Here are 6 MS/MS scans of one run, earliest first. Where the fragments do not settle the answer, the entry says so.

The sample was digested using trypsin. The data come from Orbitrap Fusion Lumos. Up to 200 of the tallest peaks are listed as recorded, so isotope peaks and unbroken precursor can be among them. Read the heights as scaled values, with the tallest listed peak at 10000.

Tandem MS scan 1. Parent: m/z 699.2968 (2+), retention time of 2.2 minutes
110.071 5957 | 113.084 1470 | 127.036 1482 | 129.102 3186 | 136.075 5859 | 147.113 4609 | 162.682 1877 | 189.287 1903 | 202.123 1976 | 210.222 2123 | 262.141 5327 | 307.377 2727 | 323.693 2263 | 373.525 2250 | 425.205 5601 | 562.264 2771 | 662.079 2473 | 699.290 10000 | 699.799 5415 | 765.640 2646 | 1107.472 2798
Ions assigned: none made
Top candidate: no peptide assigned

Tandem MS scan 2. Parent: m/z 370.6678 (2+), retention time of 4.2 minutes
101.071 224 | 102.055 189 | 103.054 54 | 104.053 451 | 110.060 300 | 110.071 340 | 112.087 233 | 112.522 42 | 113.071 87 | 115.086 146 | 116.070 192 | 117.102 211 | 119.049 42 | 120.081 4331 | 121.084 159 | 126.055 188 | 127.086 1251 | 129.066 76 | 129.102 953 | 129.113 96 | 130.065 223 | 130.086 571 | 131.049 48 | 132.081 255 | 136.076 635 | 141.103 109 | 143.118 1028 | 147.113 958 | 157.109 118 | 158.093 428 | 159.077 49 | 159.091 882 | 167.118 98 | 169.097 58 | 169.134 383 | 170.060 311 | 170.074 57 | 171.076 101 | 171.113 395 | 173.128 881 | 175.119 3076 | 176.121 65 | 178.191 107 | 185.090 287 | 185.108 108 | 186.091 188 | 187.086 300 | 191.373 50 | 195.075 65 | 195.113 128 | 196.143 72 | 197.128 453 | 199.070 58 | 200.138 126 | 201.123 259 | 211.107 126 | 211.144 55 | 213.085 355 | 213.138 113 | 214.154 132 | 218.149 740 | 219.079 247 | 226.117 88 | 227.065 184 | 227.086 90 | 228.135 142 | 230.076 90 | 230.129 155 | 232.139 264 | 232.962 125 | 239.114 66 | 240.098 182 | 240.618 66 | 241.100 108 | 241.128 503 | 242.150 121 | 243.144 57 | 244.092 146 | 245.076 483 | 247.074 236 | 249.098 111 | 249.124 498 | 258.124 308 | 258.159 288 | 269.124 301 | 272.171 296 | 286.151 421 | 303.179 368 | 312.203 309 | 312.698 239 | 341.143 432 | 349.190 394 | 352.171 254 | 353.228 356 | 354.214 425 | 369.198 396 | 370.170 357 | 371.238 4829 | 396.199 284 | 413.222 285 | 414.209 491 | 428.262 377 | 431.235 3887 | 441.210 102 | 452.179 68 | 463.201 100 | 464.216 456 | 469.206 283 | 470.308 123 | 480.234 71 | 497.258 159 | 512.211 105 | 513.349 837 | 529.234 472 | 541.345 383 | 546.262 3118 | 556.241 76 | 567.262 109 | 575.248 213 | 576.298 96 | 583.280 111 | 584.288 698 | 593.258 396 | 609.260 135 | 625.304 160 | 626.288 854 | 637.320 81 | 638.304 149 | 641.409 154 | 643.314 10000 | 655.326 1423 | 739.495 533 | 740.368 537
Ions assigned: none made
Top candidate: not identified

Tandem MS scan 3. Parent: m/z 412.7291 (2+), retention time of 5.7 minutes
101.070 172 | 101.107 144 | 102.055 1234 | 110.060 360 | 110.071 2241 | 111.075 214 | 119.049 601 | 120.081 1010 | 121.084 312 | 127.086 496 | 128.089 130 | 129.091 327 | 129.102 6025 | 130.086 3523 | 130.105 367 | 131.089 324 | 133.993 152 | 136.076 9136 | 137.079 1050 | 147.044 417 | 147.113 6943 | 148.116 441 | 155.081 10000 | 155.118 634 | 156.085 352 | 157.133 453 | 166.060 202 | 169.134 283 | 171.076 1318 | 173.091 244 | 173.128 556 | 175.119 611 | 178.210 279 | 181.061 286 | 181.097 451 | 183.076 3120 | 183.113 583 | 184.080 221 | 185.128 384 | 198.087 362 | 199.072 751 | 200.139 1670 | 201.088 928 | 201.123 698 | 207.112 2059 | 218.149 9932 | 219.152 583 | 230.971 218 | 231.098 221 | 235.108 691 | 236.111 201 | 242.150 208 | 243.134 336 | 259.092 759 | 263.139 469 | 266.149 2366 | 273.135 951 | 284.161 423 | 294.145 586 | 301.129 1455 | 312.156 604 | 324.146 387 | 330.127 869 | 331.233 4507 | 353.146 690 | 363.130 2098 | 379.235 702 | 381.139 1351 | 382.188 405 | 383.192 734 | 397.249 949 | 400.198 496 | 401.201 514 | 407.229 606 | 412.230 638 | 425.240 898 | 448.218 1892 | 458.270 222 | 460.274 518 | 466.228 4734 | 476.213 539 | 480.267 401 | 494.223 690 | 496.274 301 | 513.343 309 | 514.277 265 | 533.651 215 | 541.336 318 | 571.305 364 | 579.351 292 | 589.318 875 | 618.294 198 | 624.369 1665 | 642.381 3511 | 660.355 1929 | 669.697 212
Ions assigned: none made
Top candidate: no confident match

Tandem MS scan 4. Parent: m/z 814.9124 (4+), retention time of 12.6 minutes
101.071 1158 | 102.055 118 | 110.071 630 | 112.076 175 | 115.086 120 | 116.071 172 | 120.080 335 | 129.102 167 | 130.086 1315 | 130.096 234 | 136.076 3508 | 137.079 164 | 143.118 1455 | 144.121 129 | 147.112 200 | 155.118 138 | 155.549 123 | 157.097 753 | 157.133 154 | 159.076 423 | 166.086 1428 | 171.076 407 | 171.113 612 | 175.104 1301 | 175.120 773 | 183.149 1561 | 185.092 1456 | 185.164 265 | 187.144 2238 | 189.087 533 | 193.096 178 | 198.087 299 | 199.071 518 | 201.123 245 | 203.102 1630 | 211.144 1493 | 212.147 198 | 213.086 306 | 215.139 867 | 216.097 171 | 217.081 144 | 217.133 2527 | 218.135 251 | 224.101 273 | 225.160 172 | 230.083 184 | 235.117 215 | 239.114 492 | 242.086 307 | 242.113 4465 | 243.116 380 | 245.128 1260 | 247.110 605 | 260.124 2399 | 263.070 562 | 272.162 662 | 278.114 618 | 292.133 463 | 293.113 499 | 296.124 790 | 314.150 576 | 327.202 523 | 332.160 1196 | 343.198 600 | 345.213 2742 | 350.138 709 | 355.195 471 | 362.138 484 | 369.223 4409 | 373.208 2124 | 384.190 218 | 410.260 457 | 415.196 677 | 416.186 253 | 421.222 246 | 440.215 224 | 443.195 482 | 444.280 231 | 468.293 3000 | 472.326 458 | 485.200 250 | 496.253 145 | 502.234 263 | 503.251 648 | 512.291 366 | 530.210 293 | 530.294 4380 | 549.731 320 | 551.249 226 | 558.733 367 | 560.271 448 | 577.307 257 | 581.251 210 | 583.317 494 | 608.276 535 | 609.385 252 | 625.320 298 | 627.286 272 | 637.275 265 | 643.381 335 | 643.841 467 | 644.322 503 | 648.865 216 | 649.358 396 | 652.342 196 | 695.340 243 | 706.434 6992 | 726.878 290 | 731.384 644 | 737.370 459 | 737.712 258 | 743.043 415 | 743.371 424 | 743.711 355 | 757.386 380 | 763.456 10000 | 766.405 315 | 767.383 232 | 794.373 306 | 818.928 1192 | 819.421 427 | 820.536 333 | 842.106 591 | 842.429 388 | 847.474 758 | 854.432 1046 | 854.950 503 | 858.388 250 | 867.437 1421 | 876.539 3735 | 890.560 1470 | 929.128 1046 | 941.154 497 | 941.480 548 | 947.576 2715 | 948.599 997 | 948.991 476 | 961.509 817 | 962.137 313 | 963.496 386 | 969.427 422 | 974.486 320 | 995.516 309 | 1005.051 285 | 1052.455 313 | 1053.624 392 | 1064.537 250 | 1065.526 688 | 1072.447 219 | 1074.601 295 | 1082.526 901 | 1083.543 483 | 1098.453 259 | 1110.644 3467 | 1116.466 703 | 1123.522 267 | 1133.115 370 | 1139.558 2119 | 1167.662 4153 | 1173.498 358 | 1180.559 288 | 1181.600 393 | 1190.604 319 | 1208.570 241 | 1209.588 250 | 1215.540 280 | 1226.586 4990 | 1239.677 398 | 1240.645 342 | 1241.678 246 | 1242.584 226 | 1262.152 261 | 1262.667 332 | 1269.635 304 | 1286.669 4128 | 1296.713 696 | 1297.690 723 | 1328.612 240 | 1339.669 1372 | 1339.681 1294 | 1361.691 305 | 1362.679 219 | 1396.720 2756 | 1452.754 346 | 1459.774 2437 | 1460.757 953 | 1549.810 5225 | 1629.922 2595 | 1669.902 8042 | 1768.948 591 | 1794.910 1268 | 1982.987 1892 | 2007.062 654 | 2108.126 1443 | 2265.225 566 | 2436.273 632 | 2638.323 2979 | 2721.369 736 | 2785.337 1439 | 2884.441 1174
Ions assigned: none made
Top candidate: not identified

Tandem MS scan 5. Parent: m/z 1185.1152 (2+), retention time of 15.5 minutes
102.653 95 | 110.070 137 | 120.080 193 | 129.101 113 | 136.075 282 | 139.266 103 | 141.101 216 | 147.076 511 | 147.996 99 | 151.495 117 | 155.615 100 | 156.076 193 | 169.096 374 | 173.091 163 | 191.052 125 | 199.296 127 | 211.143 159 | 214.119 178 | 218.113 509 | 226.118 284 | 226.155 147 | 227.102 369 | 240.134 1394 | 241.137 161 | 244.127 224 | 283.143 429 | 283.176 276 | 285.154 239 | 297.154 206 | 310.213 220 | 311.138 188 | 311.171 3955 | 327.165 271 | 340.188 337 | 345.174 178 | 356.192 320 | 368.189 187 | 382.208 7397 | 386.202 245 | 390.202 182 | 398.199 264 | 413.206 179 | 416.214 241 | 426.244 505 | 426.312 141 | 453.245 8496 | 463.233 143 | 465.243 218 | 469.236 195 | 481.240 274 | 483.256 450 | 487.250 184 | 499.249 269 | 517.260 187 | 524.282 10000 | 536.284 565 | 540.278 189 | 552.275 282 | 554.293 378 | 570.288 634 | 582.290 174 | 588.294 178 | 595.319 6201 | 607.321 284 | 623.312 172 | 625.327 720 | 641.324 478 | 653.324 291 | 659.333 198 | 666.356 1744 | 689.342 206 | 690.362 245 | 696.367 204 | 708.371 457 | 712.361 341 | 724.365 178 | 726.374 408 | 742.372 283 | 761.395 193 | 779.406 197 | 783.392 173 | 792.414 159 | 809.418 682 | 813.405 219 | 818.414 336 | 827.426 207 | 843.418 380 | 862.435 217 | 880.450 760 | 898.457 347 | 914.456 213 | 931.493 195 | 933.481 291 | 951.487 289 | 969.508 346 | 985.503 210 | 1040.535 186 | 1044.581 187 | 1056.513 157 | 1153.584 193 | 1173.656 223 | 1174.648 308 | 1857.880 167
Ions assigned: none made
Top candidate: none found

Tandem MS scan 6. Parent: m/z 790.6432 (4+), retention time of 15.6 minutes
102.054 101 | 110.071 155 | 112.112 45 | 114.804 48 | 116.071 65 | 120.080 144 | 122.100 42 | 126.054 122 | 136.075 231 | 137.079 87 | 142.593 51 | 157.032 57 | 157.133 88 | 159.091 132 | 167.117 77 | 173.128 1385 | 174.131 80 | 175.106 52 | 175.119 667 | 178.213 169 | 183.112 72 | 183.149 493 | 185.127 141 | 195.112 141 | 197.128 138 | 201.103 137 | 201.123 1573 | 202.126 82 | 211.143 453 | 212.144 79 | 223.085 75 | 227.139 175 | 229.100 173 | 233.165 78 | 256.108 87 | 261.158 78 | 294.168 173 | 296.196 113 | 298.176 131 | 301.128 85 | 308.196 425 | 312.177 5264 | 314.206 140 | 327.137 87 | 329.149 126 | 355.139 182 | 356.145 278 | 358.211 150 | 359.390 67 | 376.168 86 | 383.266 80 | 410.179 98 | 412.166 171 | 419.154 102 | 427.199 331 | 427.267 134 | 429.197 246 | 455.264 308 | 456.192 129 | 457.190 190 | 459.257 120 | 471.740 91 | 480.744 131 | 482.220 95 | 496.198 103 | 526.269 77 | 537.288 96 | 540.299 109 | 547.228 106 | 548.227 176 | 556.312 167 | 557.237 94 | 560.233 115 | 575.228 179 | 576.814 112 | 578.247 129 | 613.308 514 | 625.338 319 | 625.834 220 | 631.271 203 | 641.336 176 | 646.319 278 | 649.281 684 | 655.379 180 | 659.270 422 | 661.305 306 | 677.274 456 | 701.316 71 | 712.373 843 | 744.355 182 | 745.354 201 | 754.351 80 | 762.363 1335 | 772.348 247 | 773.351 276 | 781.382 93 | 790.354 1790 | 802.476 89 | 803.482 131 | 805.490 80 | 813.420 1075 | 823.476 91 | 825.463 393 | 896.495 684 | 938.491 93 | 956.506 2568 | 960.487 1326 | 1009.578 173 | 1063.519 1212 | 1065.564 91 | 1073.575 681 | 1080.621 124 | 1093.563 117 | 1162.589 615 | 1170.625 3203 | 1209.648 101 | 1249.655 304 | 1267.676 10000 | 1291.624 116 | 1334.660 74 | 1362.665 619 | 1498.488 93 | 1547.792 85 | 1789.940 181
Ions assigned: none made
Top candidate: none found